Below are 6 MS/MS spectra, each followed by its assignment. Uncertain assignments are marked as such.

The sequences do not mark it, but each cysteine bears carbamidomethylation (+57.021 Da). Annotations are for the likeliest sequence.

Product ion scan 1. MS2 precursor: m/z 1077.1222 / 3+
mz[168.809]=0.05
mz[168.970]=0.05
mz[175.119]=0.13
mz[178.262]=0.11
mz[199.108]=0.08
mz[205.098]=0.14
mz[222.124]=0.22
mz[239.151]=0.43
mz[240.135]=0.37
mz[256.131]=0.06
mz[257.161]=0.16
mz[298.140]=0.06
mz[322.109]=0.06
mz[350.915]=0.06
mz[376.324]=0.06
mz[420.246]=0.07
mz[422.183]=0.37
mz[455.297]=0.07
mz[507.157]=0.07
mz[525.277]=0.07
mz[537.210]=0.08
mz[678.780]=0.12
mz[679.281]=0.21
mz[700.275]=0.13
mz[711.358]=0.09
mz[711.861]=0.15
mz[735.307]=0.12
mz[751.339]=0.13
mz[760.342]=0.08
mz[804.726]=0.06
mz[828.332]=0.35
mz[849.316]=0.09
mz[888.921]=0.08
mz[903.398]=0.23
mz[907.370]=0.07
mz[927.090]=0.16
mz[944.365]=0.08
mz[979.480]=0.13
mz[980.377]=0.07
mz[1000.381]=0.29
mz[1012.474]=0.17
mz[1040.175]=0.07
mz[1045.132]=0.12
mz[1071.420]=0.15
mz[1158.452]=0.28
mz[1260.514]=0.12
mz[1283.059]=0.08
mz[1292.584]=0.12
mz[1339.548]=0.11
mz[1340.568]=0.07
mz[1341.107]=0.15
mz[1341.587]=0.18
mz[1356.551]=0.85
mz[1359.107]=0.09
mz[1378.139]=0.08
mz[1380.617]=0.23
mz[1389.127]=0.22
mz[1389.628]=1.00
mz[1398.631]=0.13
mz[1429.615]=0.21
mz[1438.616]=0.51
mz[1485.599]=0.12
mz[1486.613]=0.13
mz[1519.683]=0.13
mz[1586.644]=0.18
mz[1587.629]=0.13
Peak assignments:
175.119 y1 +R
422.183 y3 +CS
537.210 y4 +D
700.275 y5 +Y
828.332 y6 +Q
1000.381 y8 +GD
1071.420 y9 +A
1158.452 y10 +S
1356.551 y12 +PT
678.780 y12^2+
1485.599 y13 +E
1586.644 y14 +T
257.161 b2 +KQ
239.151 b2-18
240.135 b2-17
199.108 int PT
1486.613 y13 13C
1587.629 y14 13C
Interpretation: KQPPSS(+79.97)RLS(+79.97)SLSSQTEPTSAGDQYDCSR (very weak); or KQPPS(+79.97)S(+79.97)RLSSLSSQTEPTSAGDQYDCSR (very weak); or KQPPS(+79.97)SRLS(+79.97)SLSSQTEPTSAGDQYDCSR (very weak); or KQPPSSRLS(+79.97)S(+79.97)LSSQTEPTSAGDQYDCSR (very weak)
Positional isomers that this scan does not fully resolve.

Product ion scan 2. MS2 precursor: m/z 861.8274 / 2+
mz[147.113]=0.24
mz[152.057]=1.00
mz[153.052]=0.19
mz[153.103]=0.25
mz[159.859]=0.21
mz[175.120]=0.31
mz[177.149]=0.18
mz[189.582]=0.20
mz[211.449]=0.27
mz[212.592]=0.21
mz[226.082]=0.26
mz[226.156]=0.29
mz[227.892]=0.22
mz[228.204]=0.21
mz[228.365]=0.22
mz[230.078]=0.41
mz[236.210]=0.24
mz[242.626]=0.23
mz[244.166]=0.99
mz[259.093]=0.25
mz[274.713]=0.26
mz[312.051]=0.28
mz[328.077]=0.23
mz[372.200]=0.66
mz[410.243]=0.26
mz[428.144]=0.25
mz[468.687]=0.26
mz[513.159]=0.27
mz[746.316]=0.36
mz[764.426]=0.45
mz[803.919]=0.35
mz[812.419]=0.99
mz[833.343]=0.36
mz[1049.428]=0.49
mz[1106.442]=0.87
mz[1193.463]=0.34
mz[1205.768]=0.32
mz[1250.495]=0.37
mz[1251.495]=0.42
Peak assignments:
147.113 y1 +K
244.166 y2 +P
746.316 y6
833.343 y7 +S
1049.428 y9 +SE
1106.442 y10 +G
1193.463 y11 +S
1250.495 y12 +G
226.156 y2-18
226.082 b3-18
513.159 b6-17
1251.495 y12 13C
Interpretation: GADNDGSGSESGY(+79.97)TTPK (strong)
Explained intensity: 37%

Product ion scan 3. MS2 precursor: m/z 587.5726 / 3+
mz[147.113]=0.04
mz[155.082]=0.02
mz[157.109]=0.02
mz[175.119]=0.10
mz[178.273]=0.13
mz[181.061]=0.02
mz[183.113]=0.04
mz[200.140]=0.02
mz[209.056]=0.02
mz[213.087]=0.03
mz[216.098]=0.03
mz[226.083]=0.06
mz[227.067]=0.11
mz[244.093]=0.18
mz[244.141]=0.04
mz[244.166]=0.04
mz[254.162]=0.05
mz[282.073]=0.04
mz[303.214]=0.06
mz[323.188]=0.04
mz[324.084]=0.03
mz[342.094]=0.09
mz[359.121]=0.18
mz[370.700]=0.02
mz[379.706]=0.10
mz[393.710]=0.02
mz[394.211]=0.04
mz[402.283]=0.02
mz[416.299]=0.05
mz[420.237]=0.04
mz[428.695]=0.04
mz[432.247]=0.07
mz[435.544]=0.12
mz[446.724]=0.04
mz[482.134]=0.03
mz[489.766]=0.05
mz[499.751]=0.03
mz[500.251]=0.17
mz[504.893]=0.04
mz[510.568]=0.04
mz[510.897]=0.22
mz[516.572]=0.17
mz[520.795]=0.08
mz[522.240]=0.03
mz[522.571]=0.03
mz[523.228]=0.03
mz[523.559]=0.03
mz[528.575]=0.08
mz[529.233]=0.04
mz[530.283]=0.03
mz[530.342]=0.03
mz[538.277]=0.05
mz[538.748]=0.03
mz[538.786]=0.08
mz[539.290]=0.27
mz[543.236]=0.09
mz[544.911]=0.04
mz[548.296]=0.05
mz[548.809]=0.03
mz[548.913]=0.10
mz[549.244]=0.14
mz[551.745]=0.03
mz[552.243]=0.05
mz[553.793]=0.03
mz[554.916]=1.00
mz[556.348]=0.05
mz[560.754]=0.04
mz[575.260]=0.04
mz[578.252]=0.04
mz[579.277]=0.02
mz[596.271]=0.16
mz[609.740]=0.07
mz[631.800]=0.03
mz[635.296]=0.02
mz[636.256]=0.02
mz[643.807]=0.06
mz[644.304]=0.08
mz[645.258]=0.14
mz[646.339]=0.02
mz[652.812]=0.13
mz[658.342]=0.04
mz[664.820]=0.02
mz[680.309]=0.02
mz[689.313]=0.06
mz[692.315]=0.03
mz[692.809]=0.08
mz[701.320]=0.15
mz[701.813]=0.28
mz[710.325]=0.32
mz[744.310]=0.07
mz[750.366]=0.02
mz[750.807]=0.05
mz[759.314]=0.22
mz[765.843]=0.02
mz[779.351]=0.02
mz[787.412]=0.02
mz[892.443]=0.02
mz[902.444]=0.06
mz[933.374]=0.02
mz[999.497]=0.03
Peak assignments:
175.119 y1 +R
428.695 y6^2+
609.740 y9^2+ +SCD
645.258 y10^2+ +A
759.314 y12^2+ +DL
244.093 b2 +DQ
359.121 b3 +D
157.109 y1-18
244.141 y2-18
379.706 y6-98^2+
560.754 y9-98^2+
596.271 y10-98^2+
636.256 y10-18^2+
652.812 y11-98^2+
710.325 y12-98^2+
750.807 y12-17^2+
226.083 b2-18
227.067 b2-17
342.094 b3-17
216.098 a2
554.916 precursor-98^3+
Interpretation: DQDLASCDRDRS(+79.97)SR (strong); or DQDLASCDRDRSS(+79.97)R (very weak)
Positional isomers that this scan does not fully resolve.
Explained intensity: 41%

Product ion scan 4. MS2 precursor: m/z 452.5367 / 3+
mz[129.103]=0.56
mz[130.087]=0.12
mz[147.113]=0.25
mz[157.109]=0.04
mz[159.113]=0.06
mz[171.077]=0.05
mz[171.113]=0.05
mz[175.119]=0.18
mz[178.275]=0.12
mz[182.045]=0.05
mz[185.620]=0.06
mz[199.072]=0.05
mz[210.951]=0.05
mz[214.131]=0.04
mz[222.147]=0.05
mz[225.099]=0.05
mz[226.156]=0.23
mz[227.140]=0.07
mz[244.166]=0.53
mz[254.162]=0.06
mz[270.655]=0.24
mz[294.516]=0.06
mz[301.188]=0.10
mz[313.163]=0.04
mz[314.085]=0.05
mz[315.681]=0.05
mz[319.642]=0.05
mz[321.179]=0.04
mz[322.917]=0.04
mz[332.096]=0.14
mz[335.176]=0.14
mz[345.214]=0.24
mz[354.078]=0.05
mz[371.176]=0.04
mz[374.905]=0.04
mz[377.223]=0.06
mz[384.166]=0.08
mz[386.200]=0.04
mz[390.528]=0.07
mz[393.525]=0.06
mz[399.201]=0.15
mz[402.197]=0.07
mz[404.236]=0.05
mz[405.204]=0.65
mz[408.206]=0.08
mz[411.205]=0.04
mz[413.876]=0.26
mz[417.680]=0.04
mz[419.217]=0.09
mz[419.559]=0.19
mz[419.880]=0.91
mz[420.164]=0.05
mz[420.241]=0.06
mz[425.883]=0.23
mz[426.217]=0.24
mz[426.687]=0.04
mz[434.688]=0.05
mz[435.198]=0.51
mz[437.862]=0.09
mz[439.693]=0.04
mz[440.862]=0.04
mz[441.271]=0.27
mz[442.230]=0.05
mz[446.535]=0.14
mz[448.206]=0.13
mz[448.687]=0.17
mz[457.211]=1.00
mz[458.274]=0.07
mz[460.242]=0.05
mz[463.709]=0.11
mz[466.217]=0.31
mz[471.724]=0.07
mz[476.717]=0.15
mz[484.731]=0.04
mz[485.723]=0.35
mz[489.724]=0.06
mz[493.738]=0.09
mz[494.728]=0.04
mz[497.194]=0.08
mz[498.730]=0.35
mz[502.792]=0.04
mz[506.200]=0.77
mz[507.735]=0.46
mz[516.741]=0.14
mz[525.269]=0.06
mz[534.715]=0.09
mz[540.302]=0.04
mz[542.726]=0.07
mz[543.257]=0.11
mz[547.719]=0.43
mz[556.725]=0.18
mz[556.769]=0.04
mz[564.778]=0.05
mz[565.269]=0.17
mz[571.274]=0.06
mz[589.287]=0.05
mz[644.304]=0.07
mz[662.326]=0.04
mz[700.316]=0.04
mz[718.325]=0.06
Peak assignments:
147.113 y1 +K
244.166 y2 +P
345.214 y3 +T
460.242 y4 +D
589.287 y5 +E
718.325 y6 +E
214.131 b2 +GR
185.620 b3^2+ +R
319.642 b5^2+ +TS(+79.97)
384.166 b6^2+ +E
448.687 b7^2+ +E
506.200 b8^2+ +D
556.725 b9^2+ +T
129.103 y1-18
130.087 y1-17
226.156 y2-18
227.140 y2-17
442.230 y4-18
571.274 y5-18
700.316 y6-18
540.302 b5-98
270.655 b5-98^2+
335.176 b6-98^2+
457.211 b8-98^2+
497.194 b8-18^2+
507.735 b9-98^2+
547.719 b9-18^2+
419.880 precursor-98^3+
446.535 precursor-18^3+
Interpretation: GRRTS(+79.97)EEDTPK (moderate); or GRRT(+79.97)SEEDTPK (very weak)
Positional isomers that this scan does not fully resolve.

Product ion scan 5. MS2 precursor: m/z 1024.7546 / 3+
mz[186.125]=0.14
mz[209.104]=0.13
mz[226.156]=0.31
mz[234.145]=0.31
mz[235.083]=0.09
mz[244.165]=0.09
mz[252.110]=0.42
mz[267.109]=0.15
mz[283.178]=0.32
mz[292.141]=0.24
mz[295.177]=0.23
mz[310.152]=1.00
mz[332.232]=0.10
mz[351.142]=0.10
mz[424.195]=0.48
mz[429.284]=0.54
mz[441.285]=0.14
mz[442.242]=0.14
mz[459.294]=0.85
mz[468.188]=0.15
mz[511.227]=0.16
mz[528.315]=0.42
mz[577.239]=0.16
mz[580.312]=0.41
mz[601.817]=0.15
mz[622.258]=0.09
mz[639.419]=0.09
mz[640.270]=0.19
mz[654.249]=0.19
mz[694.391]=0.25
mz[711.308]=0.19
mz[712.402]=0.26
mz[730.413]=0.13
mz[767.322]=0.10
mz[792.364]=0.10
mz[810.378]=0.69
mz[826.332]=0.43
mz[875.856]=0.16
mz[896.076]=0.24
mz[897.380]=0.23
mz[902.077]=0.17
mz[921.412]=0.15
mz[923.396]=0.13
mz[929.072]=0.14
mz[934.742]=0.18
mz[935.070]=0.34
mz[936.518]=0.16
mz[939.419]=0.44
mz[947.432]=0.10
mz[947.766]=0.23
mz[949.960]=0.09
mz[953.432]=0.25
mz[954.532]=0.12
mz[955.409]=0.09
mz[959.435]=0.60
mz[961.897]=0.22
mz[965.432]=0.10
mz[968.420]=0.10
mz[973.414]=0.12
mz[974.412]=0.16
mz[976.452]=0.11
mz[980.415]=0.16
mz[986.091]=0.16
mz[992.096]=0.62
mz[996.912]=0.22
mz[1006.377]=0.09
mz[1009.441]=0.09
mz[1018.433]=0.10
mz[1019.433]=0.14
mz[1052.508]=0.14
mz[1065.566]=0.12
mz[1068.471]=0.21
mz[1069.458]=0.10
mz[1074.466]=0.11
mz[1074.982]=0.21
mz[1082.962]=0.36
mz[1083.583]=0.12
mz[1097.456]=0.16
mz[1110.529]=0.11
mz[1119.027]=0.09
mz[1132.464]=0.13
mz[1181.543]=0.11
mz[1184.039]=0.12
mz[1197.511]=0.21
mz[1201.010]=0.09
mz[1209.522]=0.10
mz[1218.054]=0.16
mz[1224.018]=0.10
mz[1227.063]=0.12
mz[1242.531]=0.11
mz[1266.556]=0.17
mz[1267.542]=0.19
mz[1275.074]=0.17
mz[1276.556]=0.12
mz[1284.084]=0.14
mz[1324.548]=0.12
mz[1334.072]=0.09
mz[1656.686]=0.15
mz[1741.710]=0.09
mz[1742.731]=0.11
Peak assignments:
234.145 y2 +SK
459.294 y4 +PK
810.378 y7 +PSS(+79.97)
1052.508 y9 +LE
1181.543 y10 +E
310.152 b3 +TAH
424.195 b4 +N
511.227 b5 +S
640.270 b6 +E
711.308 b7 +A
826.332 b8 +D
939.419 b9 +L
1068.471 b10 +E
1197.511 b11 +E
441.285 y4-18
528.315 y5-98
712.402 y7-98
792.364 y7-18
954.532 y9-98
1074.982 y18-98^2+
292.141 b3-18
622.258 b6-18
921.412 b9-18
1656.686 b15-98
897.380 b16-98^2+
961.897 b17-98^2+
1018.433 b18-98^2+
1082.962 b19-98^2+
992.096 precursor-98^3+
209.104 int AH
226.156 int PK
252.110 int HN
267.109 int EH
468.188 int HNSE
577.239 int PSS(+79.97)PK
1069.458 b10 13C
Interpretation: TAHNSEADLEES(+79.97)FNEHELEPSS(+79.97)PKSK (strong)
Explained intensity: 50%

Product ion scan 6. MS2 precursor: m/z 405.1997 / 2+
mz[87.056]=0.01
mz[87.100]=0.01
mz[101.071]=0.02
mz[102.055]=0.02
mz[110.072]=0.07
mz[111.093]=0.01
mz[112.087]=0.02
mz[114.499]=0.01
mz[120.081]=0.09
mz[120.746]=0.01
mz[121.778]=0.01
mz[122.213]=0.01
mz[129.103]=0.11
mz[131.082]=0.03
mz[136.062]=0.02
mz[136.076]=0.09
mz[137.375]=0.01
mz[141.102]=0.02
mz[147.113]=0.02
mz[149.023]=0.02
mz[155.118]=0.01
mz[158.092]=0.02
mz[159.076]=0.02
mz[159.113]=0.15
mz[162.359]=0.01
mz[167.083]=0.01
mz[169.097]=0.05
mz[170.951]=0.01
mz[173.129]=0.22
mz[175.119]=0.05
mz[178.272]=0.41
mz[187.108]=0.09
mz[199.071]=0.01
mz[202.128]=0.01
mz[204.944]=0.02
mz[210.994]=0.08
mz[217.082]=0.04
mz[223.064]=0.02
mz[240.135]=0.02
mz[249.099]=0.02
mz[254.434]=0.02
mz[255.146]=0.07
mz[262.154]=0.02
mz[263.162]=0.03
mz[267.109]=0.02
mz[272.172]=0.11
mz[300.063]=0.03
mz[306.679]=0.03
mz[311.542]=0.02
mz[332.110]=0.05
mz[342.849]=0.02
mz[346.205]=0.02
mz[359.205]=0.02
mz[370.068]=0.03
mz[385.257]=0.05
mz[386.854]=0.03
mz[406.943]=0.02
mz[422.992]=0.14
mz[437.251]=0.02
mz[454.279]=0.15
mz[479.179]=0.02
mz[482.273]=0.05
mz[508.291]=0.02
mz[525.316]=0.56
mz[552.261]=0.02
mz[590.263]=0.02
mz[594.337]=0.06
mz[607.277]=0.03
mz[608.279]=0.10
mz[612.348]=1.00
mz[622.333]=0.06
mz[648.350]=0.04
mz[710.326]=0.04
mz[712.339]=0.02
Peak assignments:
175.119 y1 +R
272.172 y2 +P
385.257 y3 +L
552.261 y4 +S(+79.97)
710.326 y6 +SA
187.108 b2 +VS
158.092 y1-17
255.146 y2-17
454.279 y4-98
525.316 y5-98
263.162 y5-98^2+
612.348 y6-98
306.679 y6-98^2+
169.097 b2-18
240.135 b3-18
159.113 a2
131.082 int SA-28
159.076 int SA
112.087 imm R-17
Interpretation: VSAS(+79.97)LPR (very strong)
Explained intensity: 52%

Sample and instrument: Organisms in this study: Saccharomyces cerevisiae and Homo sapiens. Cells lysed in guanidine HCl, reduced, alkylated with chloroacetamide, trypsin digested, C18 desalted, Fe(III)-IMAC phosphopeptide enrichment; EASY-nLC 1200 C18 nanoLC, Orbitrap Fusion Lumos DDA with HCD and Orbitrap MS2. The mass spectrometer was Orbitrap Fusion Lumos.